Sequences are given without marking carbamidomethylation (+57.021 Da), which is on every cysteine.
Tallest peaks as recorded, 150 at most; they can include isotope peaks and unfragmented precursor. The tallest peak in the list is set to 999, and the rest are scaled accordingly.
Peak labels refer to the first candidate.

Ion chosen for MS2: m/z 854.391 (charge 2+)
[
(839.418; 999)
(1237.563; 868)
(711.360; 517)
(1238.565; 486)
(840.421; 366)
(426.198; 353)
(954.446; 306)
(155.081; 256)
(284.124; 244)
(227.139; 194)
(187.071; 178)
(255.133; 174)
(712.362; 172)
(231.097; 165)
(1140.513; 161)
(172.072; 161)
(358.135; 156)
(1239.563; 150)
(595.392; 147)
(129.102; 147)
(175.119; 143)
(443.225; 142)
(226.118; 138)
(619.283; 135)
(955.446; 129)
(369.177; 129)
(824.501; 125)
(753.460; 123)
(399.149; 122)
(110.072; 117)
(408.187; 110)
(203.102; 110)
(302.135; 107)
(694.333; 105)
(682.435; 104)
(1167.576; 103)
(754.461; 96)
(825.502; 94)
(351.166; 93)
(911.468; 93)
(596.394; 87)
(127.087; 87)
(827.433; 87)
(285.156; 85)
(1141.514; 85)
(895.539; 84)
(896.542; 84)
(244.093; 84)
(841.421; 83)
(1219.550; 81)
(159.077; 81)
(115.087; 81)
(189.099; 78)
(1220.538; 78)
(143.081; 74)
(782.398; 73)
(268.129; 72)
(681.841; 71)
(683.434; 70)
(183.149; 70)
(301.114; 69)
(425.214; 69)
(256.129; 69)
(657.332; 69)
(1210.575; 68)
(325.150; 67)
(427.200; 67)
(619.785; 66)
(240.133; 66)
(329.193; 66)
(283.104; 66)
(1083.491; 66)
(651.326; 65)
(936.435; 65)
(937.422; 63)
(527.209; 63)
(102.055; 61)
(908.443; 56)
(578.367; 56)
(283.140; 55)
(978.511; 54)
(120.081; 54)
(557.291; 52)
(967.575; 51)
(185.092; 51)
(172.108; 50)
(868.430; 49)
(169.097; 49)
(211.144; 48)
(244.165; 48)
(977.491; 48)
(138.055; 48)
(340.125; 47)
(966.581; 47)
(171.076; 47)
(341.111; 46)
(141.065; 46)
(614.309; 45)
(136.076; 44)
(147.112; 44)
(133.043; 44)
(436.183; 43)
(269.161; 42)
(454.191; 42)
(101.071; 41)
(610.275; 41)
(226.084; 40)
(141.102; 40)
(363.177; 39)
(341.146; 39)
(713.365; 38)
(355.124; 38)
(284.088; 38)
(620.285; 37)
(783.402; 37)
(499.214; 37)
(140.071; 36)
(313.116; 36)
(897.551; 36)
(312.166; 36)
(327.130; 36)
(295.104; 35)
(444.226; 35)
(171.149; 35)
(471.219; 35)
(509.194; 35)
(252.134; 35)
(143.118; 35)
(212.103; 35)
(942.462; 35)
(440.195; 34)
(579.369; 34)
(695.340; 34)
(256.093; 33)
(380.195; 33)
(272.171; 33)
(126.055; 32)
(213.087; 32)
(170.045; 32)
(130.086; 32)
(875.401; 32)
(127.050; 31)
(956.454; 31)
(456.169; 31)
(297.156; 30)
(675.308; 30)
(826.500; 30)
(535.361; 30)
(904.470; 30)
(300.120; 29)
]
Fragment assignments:
| m/z | ion |
|---|---|
| 175.119 | y1 +R |
| 272.171 | y2 +P |
| 329.193 | y3 +G |
| 557.291 | y5 +PM |
| 614.309 | y6 +G |
| 711.360 | y7 +P |
| 782.398 | y8 +A |
| 839.418 | y9 +G |
| 954.446 | y10 +N[+0.9840] |
| 1083.491 | y11 +E |
| 1140.513 | y12 +G |
| 1237.563 | y13 +P |
| 619.283 | y13^2+ |
| 187.071 | b2 +GE |
| 301.114 | b3 +N |
| 358.135 | b4 +G |
| 471.219 | b5 +L |
| 312.166 | y3-NH3 |
| 694.333 | y7-NH3 |
| 937.422 | y10-NH3 |
| 1219.550 | y13-H2O |
| 1220.538 | y13-NH3 |
| 610.275 | y13-H2O^2+ |
| 283.104 | b3-H2O |
| 284.088 | b3-NH3 |
| 340.125 | b4-H2O |
| 341.111 | b4-NH3 |
| 454.191 | b5-NH3 |
| 159.077 | a2 |
| 443.225 | a5 |
| 127.087 | internal-PG-CO |
| 141.102 | internal-AP-CO |
| 155.081 | internal-PG |
| 169.097 | internal-AP |
| 172.072 | internal-NG |
| 183.149 | internal-LP-CO |
| 211.144 | internal-LP |
| 226.084 | internal-EN-H2O |
| 226.118 | internal-GAP |
| 244.093 | internal-EN |
| 252.134 | internal-PGP |
| 283.140 | internal-GAPG |
| 284.124 | internal-PGE |
| 285.156 | internal-NGL |
| 341.146 | internal-N[+0.9840]GAP |
| 399.149 | internal-PGEN[+0.9840] |
| 440.195 | internal-PGPMG |
| 456.169 | internal-PGEN[+0.9840]G |
| 527.209 | internal-PGEN[+0.9840]GA |
| 102.055 | E immonium |
| 444.226 | a5 M+1 |
| 619.785 | y13^2+ M+1 |
| 620.285 | y13^2+ M+2 |
| 695.340 | y7-NH3 M+1 |
| 712.362 | y7 M+1 |
| 713.365 | y7 M+2 |
| 783.402 | y8 M+1 |
| 840.421 | y9 M+1 |
| 841.421 | y9 M+2 |
| 955.446 | y10 M+1 |
| 956.454 | y10 M+2 |
| 1141.514 | y12 M+1 |
| 1238.565 | y13 M+1 |
| 1239.563 | y13 M+2 |
Call: GENGLPGEN[+0.9840]GAPGPMGPR, probability 99%
Monoisotopic mass: 1706.7682 Da | Matched intensity: 58% | Protein's organism: Homo sapiens | Precursor neutral mass: 1706.767 Da | Residues the ladder does not order: G1-E2, P14-M15

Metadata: Source organism: Homo sapiens. Cell supernatant (secreted proteins) digested for bottom-up label-free proteomics; data-dependent LC-MS/MS on a Q Exactive Orbitrap; MaxQuant identification and label-free quantification. Experimental condition: strain: normal human dermal fibroblasts (primary); material: cell culture supernatant (secreted proteins); treatment: untreated control; method: label-free DDA, Q Exactive. Proteins were cut into peptides with trypsin. Ion dissociation was performed by HCD.